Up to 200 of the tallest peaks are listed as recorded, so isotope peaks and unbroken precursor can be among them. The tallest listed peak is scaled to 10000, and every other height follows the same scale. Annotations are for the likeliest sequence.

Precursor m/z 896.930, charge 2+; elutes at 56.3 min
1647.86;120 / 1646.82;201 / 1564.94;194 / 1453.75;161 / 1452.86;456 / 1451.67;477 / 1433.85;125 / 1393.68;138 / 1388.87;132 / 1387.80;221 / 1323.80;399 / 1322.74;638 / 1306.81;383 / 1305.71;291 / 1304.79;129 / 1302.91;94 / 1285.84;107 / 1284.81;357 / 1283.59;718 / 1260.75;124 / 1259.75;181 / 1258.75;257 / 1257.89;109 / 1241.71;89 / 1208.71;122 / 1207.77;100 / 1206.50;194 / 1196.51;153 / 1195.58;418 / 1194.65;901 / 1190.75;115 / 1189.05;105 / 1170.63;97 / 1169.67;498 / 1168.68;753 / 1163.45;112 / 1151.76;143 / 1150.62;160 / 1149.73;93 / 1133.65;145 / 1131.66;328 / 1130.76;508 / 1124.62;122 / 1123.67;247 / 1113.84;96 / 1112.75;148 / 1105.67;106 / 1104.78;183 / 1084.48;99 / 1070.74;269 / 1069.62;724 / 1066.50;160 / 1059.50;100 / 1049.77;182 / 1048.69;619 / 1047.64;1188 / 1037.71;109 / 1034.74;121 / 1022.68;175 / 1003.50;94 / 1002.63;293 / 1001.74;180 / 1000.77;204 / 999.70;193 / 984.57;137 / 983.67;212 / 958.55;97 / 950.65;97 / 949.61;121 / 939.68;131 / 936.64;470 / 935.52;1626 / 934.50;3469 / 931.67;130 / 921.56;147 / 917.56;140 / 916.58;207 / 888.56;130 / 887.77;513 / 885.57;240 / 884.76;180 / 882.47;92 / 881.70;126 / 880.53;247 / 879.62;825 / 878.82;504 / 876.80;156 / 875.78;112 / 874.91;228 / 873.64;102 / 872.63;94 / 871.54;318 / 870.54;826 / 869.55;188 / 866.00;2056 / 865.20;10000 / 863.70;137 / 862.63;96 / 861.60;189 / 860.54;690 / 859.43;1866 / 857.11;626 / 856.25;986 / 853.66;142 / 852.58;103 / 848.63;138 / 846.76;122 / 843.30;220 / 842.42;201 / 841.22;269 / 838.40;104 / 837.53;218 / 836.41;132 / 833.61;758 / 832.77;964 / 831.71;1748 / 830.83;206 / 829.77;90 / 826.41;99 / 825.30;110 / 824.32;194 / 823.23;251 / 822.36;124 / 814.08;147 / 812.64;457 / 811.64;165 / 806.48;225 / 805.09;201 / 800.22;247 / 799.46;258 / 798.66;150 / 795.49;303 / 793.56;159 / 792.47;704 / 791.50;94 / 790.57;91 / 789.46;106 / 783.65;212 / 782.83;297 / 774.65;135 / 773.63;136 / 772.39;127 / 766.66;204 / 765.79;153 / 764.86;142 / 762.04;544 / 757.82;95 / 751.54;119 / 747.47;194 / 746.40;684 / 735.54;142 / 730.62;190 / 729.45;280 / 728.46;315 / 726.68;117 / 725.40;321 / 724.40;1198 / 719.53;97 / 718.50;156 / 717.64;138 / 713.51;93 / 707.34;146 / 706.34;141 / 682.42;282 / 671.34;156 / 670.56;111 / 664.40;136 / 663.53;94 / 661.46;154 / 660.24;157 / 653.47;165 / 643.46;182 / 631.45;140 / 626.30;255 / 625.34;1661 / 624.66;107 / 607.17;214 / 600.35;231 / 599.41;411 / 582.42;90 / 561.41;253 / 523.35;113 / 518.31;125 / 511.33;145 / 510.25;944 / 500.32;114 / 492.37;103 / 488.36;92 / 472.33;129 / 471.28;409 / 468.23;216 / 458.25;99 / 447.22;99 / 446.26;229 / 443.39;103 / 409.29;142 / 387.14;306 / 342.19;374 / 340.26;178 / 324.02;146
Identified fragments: b3 (342.19), b4 (471.28), b4 13C (472.33), y4 (510.25), y4 13C (511.33), b5 (599.41), y5 (625.34), y5 13C (626.30), y6 (724.40), y6 13C (725.40), b6-H2O (728.46), b6 (746.40), b6 13C (747.47), y14(2+) (831.71), y7 (837.53), y7 13C (838.40), b7 (859.43), b7 13C (860.54), y8-H2O (916.58), y8-H2O 13C (917.56), y8 (934.50), y8 13C (935.52), y9 (1047.64), y9 13C (1048.69), b9 (1069.62), b9 13C (1070.74), b10 (1168.68), b10 13C (1169.67), y10 (1194.65), y10 13C (1195.58), y11-NH3 (1305.71), y11 (1322.74), y11 13C (1323.80), y12 (1451.67), y12 13C (1452.86), b14 (1646.82), b14 13C (1647.86)
Proposed sequence: MPIEQM(ox)LPIVDTM(ox)DK, near certain, 99%
Modifications: oxidation on M6 and oxidation on M13; Formula: C76H129N17O26S3; Share of listed intensity explained: 36%; Source protein: Oxaloacetate decarboxylase, alpha subunit (SAMN02745229_02299, A0A1M5ZJA4); Stretches of unproven order: P2-I3, T12-D14

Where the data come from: Experimental condition: medium: YCFA medium. enzyme=trypsin. The method of fragmentation was CID. Fragment masses are of low resolution, good to about 0.5 m/z.